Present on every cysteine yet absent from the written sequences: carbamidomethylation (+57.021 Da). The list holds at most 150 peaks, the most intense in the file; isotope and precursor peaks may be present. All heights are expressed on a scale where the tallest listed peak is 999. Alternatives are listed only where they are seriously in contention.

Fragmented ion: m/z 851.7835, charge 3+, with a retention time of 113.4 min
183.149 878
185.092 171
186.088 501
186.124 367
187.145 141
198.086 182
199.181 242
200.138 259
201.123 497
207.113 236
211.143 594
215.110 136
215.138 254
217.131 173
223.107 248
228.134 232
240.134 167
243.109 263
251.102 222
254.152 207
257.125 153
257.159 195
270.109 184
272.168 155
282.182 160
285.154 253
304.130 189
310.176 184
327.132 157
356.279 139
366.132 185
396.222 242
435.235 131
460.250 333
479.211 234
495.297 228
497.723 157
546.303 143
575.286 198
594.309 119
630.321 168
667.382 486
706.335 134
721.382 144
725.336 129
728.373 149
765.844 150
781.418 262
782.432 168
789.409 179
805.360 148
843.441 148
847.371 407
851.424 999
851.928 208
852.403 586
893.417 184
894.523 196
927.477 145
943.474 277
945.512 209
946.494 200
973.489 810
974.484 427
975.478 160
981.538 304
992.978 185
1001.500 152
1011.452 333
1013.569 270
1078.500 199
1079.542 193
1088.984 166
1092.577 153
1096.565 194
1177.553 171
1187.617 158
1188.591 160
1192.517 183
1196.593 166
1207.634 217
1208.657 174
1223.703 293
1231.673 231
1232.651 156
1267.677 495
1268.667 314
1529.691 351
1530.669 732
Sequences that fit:
  AKPDGYTLVAGNVGTQSINPFLYK, 90%
Modifications: none
Molecular formula: C117H181N29O35
Mass error: +0.5 ppm
Explained intensity: 14%
Bond coverage: 9 of 23
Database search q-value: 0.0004
Protein: Extra-cytoplasmic solute receptor protein (bug, Q1LCJ4)
Residues: 82-105
Taxon: Cupriavidus metallidurans
Assignments: 200.138 b2, 310.176 y2, 546.303 y9-H2O++, 594.309 b12++, 667.382 y5, 781.418 y6, 894.523 y7, 927.477 b9-H2O, 945.512 b9, 981.538 y8, 1092.577 y9-NH3, 1187.617 b12, 1232.651 y23-H2O++, 1267.677 y11

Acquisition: Organism(s): Cupriavidus metallidurans CH34. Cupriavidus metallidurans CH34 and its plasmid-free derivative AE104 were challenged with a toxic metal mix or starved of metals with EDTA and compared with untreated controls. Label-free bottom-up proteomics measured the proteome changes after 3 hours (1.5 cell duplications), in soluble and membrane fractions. Sample conditions: medium: Tris-buffered mineral salt medium with sodium gluconate. The peptides result from digestion with trypsin. Spectra from Orbitrap Exploris 480, fragmentation method HCD.